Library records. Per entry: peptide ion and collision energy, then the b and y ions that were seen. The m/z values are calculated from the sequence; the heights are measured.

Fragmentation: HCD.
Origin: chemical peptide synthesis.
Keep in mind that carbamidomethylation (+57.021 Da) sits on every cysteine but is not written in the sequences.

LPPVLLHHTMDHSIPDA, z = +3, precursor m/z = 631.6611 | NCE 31
205.082;4 (y2)
211.144;18 (b2)
302.135;100 (y3)
308.197;1 (b3)
407.265;3 (b4)
415.219;3 (y4)
520.349;3 (b5)
562.245;1 (y10²⁺)
627.837;1 (b11²⁺)
633.433;1 (b6)
639.310;2 (y6)
696.366;2 (b12²⁺)
739.882;12 (b13²⁺)
743.859;1 (y13²⁺)
770.492;1 (b7)
793.393;1 (y14²⁺)
796.424;1 (b14²⁺)
841.920;12 (y15²⁺)
890.446;2 (y16²⁺)
986.425;1 (y9)
1123.484;2 (y10)
1254.666;1 (b11)
1260.543;2 (y11)

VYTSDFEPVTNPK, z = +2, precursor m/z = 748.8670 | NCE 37
147.113;9 (y1)
244.166;62 (y2)
263.139;54 (b2)
328.192;3 (y6²⁺)
358.208;31 (y3)
364.187;9 (b3)
459.256;44 (y4)
558.325;5 (y5)
566.246;1 (b5)
655.377;100 (y6)
713.314;1 (b6)
784.420;13 (y7)
842.357;1 (b7)
931.488;13 (y8)
1046.515;9 (y9)
1133.547;13 (y10)
1234.595;11 (y11)
1397.658;1 (y12)

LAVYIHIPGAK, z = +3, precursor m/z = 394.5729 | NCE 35
147.113;12 (y1)
185.128;13 (b2)
218.150;6 (y2)
275.171;8 (y3)
284.197;2 (b3)
311.687;24 (y6²⁺)
368.229;9 (y7²⁺)
372.224;100 (y4)
447.260;2 (b4)
449.761;11 (y8²⁺)
485.308;18 (y5)
499.295;6 (y9²⁺)
534.814;2 (y10²⁺)
622.367;18 (y6)
697.403;3 (b6)
735.451;8 (y7)
898.515;6 (y8)

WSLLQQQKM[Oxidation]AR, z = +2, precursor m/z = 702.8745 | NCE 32
175.119;37 (y1)
246.156;23 (y2)
274.119;71 (b2)
387.203;45 (b3)
393.191;25 (y3)
453.235;15 (y7²⁺)
500.287;17 (b4)
509.777;51 (y8²⁺)
521.286;31 (y4)
566.319;82 (y9²⁺)
580.300;2 (b9²⁺)
609.835;79 (y10²⁺)
628.345;15 (b5)
649.345;48 (y5)
756.404;7 (b6)
777.404;78 (y6)
884.462;3 (b7)
905.462;100 (y7)
1018.546;51 (y8)
1131.630;18 (y9)
1159.593;2 (b9)
1218.662;12 (y10)
1230.630;4 (b10)

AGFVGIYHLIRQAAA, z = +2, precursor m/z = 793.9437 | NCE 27
161.092;4 (y2)
276.134;33 (b3)
360.188;4 (y4)
375.203;9 (b4)
432.224;24 (b5)
440.262;4 (y8²⁺)
516.289;35 (y5)
521.793;8 (y9²⁺)
545.308;18 (b6)
578.335;5 (y10²⁺)
606.846;31 (y11²⁺)
614.353;10 (b11²⁺)
629.373;25 (y6)
656.380;27 (y12²⁺)
678.383;30 (b12²⁺)
708.372;6 (b7)
713.901;89 (b13²⁺)
729.914;11 (y13²⁺)
742.457;26 (y7)
749.420;100 (b14²⁺)
758.425;14 (y14²⁺)
845.430;16 (b8)
879.516;45 (y8)
958.515;15 (b9)
1042.579;59 (y9)
1071.599;14 (b10)
1155.663;7 (y10)
1212.685;38 (y11)
1227.700;4 (b11)
1311.753;4 (y12)

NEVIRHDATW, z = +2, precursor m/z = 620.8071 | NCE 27
205.097;25 (y1)
244.093;35 (b2)
306.145;37 (y2)
343.161;28 (b3)
377.182;3 (y3)
432.720;23 (b7²⁺)
456.245;4 (b4)
468.238;55 (b8²⁺)
492.209;1 (y4)
499.264;18 (y8²⁺)
518.762;100 (b9²⁺)
563.786;9 (y9²⁺)
629.268;7 (y5)
749.405;12 (b6)
785.369;23 (y6)
864.432;24 (b7)
898.453;41 (y7)
935.469;35 (b8)
997.521;33 (y8)
1036.517;22 (b9)

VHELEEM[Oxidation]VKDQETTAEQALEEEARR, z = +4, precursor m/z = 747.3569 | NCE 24
175.119;4 (y1)
237.135;54 (b2)
330.675;2 (y5²⁺)
366.177;18 (b3)
479.261;4 (b4)
487.257;3 (y8²⁺)
551.286;2 (y9²⁺)
556.276;3 (b9²⁺)
587.618;1 (y15³⁺)
608.304;2 (b5)
613.790;3 (b10²⁺)
668.659;2 (y17³⁺)
677.819;2 (b11²⁺)
701.682;2 (y18³⁺)
701.850;3 (y12²⁺)
737.346;4 (b6)
742.340;3 (b12²⁺)
750.694;6 (y19³⁺)
752.374;10 (y13²⁺)
793.708;9 (y20³⁺)
816.895;6 (y14²⁺)
836.722;9 (y21³⁺)
874.417;24 (y22³⁺)
880.924;8 (y15²⁺)
884.382;3 (b7)
917.431;100 (y23³⁺)
938.438;17 (y16²⁺)
963.117;2 (y24³⁺)
983.450;2 (b8)